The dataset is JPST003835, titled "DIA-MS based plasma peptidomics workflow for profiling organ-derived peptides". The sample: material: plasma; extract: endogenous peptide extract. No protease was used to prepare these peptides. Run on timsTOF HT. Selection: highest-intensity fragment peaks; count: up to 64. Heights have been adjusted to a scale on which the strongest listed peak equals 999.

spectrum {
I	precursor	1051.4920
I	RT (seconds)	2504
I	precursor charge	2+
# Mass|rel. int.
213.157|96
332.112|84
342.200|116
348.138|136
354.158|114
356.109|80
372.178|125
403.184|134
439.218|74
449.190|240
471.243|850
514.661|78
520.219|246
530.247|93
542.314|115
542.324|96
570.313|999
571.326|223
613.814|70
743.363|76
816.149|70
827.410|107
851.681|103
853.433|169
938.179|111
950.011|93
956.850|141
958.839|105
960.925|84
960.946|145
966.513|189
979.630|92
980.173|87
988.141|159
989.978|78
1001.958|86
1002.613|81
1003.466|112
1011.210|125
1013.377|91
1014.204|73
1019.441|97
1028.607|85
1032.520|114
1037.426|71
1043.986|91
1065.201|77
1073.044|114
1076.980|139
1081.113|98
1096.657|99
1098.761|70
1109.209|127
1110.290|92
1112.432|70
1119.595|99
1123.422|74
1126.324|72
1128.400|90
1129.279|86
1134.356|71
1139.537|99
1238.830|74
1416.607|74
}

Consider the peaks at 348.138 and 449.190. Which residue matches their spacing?
The gap is 101.052, which matches threonine (T), residue mass 101.048.

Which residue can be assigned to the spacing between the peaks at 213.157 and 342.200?
The step is 129.043; glutamate (E) has residue mass 129.043 and matches it.

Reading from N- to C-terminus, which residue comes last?
It is valine (V).

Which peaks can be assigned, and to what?
y3 +DDV = 348.138, y4 +T = 449.190, y5 +A = 520.219, b2 +VI = 213.157, b3 +E = 342.200, b4 +E = 471.243, b5 +V = 570.313, b8 +PGE = 853.433, b9 +L = 966.513, a5 = 542.314, internal IEE = 372.178

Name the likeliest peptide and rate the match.
1. VIEEVPGELMQEDLATDDV: 0.99